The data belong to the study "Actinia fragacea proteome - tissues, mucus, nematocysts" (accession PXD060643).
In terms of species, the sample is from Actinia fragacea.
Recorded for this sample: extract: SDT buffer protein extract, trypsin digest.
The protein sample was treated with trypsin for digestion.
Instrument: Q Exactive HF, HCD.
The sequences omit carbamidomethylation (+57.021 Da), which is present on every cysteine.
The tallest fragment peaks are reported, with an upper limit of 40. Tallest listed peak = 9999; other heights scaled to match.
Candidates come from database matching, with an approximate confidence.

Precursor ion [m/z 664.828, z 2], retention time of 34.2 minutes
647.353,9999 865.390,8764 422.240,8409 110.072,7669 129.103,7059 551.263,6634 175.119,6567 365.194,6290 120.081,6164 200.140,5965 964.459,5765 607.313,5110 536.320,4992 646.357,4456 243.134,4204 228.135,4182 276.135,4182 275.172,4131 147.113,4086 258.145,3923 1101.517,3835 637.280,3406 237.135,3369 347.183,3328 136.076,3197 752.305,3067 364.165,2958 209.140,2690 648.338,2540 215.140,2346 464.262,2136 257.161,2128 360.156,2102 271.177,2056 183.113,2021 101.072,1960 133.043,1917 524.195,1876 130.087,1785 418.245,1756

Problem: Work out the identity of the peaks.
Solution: H immonium = 110.07, y1-H2O = 129.10, y1-NH3 = 130.09, C(cam) immonium = 133.04, y1 = 147.11, a2 = 200.14, HV-CO internal = 209.14, b2 = 228.14, HV internal = 237.14, b3-H2O = 347.18, y3 = 364.17, b3 = 365.19, b4 = 464.26, y4 = 524.20, y9^2+ = 551.26, y5 = 637.28, y6 = 752.31, y7 = 865.39, y8 = 964.46, y9 = 1101.52

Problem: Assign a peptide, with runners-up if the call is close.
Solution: NIHVLDLCCGK
Confidence: 99%